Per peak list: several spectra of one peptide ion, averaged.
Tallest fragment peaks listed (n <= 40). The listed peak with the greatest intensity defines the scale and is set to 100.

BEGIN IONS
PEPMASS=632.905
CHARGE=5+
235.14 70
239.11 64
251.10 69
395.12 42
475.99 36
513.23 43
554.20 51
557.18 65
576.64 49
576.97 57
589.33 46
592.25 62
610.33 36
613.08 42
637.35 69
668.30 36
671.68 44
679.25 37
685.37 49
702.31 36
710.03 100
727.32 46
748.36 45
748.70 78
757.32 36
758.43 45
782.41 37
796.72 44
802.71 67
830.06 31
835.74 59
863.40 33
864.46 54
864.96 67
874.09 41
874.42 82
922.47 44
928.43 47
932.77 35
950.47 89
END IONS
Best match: VYDYDVYN[+0.9840]DLGDPDKNPAHQRPVLGGNK
Confidence: high, 85%
Not ruled out: none
Backbone bonds with an ion: 12 of 27; Order not shown by the fragments: Y2-D3, G11-D12, P13-D14, K15-N16, P17-K28
Ions assigned: y20 3+ at 710.03, y18 2+ at 950.47, y24 3+ isotope at 874.42, y21 3+ isotope at 748.70, a2 at 235.14, y12 2+ at 637.35, y16 2+ isotope at 864.96, y22 3+ at 802.71, int. YDYD at 557.18, y23 3+ at 835.74, y16 3+ isotope at 576.97, y16 2+ at 864.46, y16 3+ at 576.64, y25 3+ at 928.43, y14 2+ at 758.43, y21 3+ at 748.36, y19 3+ at 671.68, y27 5+ at 613.08, y24 3+ at 874.09

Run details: organism=Zea mays. Fragmentation mode: CID.